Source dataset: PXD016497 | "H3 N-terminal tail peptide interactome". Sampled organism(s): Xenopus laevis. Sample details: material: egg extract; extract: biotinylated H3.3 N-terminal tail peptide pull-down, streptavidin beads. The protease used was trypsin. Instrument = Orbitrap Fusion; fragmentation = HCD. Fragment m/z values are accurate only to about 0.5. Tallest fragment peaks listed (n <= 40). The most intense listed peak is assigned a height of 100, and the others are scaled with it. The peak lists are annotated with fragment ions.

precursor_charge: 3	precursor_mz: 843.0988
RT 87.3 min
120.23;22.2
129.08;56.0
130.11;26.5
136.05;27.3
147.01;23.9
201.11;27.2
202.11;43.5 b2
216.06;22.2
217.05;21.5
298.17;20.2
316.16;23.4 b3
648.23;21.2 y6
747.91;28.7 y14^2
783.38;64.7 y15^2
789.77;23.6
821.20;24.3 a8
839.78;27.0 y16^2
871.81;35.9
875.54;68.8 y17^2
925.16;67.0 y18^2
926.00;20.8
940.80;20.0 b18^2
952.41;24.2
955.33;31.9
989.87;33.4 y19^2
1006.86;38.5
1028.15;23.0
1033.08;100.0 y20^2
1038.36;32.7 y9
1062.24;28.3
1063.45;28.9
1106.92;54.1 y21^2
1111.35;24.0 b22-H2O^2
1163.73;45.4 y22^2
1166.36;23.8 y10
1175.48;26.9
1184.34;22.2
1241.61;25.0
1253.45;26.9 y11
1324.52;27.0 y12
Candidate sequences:
#1 NSNFSEVALAGLASKENFSSVSLR: 0.99
Monoisotopic mass: 2526.2714 Da | Mass error: +1.2 ppm | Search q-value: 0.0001 | Residues whose order the peaks leave open: N1-S2, G11-L12, E16-F18, S19-R24